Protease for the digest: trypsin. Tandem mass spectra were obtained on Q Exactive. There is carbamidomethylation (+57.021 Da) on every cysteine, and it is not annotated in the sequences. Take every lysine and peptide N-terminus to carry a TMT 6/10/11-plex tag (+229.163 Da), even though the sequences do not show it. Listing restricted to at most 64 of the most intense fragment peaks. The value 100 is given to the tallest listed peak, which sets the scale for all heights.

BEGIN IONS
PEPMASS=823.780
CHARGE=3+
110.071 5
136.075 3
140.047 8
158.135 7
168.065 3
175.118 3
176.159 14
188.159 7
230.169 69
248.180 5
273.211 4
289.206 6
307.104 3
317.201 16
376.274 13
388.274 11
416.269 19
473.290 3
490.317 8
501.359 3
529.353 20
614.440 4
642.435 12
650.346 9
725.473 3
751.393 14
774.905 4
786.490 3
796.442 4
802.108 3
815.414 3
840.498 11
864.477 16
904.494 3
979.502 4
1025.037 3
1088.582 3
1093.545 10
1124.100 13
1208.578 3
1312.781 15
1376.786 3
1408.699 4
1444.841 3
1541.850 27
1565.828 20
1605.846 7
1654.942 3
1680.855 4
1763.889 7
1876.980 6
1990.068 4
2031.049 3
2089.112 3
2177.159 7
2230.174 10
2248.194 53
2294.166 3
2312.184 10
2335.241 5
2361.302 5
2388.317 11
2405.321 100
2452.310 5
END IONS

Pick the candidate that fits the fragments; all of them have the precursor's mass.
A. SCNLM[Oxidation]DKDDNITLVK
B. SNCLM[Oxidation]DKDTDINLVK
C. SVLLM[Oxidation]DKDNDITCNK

Answer: C
Matched b and y ions per candidate: 2 for A, 2 for B and 17 for C.

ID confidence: near certain, 99%
Fragment matches:
m/z 230.169: intact tag
m/z 289.206: a1
m/z 317.201: b1
m/z 376.274: y1
m/z 388.274: a2
m/z 416.269: b2
m/z 473.290: y2-NH3
m/z 490.317: y2
m/z 501.359: a3
m/z 529.353: b3
m/z 614.440: a4
m/z 642.435: b4
m/z 650.346: y3
m/z 725.473: b5-CH4SO
m/z 751.393: y4
m/z 774.905: y9-NH3++
m/z 840.498: b6-CH4SO
m/z 864.477: y5
m/z 904.494: b6
m/z 979.502: y6
m/z 1093.545: y7
m/z 1208.578: y8
m/z 1312.781: b8-CH4SO
m/z 1376.786: b8
m/z 1541.850: b10-CH4SO
m/z 1565.828: y9
m/z 1605.846: b10
m/z 1654.942: b11-CH4SO
m/z 1680.855: y10
m/z 1763.889: y11-CH4SO
m/z 1876.980: y12-CH4SO
m/z 1990.068: y13-CH4SO